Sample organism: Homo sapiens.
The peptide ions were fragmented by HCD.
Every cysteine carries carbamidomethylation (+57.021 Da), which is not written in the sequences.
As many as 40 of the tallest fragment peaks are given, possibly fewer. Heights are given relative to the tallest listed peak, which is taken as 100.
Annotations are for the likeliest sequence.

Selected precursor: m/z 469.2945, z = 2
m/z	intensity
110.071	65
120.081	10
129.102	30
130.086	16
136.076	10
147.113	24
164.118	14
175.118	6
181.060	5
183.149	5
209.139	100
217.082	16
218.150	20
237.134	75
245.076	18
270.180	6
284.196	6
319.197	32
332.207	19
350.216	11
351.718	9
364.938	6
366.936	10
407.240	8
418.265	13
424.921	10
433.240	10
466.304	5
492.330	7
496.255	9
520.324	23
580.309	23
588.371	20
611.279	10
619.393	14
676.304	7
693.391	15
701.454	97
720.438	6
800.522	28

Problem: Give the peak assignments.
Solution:
mz,ion
209.139,a2
701.454,y7
237.134,b2
110.071,imm. H
319.197,y3
129.102,y1-H2O
800.522,y8
147.113,y1
520.324,b5
218.150,y2
588.371,y6
332.207,b3-H2O
130.086,y1-NH3
619.393,b6
418.265,y4
350.216,b3
351.718,b7-H2O(2+)
407.240,b4
492.330,a5
284.196,IGI internal
720.438,b7
270.180,VIG internal

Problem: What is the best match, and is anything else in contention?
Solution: HVIGIVTAK
Assignment confidence: 99%

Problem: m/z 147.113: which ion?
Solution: The peak at m/z 147.113 is y1: the last residue (K), charge 1+.

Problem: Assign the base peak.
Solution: The signal at m/z 209.139 is annotated a2: the first 2 residues (HV), charge 1+, minus CO.

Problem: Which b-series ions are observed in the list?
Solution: b2, b3, b4, b5, b6 and b7.

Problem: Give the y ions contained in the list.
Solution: y1, y2, y3, y4, y6, y7 and y8.